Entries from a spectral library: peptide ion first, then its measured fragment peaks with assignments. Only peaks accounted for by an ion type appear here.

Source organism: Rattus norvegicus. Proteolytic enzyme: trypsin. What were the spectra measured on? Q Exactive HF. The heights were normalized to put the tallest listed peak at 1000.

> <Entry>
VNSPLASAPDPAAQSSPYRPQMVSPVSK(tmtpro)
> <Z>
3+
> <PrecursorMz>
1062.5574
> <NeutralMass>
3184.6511
MZ	Relative intensity	ion
183.149	50	internal-PL-CO
185.092	17	internal-SP
211.144	53	internal-PL
213.087	17	internal-PD
214.119	41	b2
280.166	22	internal-SPL-H2O
282.181	78	internal-PLA
298.176	29	internal-SPL
301.151	35	b3
305.215	22	cleaved tag
369.213	60	internal-SPLA
381.177	18	b4-NH3
440.250	28	internal-PLASA
451.320	66	y1
538.352	70	y2
565.296	21	b6-NH3
582.325	20	b6
708.404	53	y10-NH3 2+
722.384	20	b8-H2O
723.366	18	b8-NH3
734.473	108	y4
740.394	24	b8
821.505	78	y5
1276.725	43	y9
1692.942	112	y12
1779.974	57	y13
1867.006	114	y14
1995.065	101	y15
2066.102	83	y16
2137.141	27	y17
2216.172	58	y18-H2O
2234.193	1000	y18
2349.219	59	y19
2428.256	54	y20-H2O
2446.273	857	y20
2517.310	177	y21
2586.323	24	y22-H2O
2604.342	232	y22
2675.380	128	y23
2788.470	31	y24
2885.520	53	y25
Chance of being right: 99%

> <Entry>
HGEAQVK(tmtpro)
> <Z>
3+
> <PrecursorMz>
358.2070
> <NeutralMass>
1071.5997
MZ	Relative intensity	ion
110.071	580	Imm-H
167.092	20	a2
187.071	18	internal-GE
195.087	267	b2
200.103	17	internal-AQ
226.163	18	y1 2+
240.098	34	internal-GEA-H2O
258.108	37	internal-GEA
296.135	23	a3
305.214	211	cleaved tag
306.120	164	b3-H2O
324.130	331	b3
367.172	59	a4
377.157	105	b4-H2O
395.167	449	b4
451.319	1000	y1
495.231	31	a5
506.198	36	b5-NH3
523.225	281	b5
550.388	152	y2
Chance of being right: 95%

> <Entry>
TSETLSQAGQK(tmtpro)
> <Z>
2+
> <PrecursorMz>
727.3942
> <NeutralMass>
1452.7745
MZ	Relative intensity	ion
161.092	89	a2
171.076	126	b2-H2O
187.144	94	internal-TL-CO
189.087	144	b2
199.071	60	internal-SE-H2O
213.086	79	internal-ET-H2O
215.139	102	internal-TL
216.097	84	internal-SQ
217.082	54	internal-SE
231.097	55	internal-ET
284.160	38	internal-TLS-H2O
300.119	301	b3-H2O
302.170	37	internal-TLS
305.214	234	cleaved tag
318.129	176	b3
401.166	257	b4-H2O
419.179	324	b4
451.319	920	y1
514.248	104	b5-H2O
562.351	69	y2-NH3
579.377	138	y2
619.374	50	y3-NH3
636.399	1000	y3
707.436	754	y4
818.468	132	y5-NH3
835.494	207	y5
904.514	40	y6-H2O
905.506	60	y6-NH3
922.526	625	y6
1035.612	86	y7
Chance of being right: 99%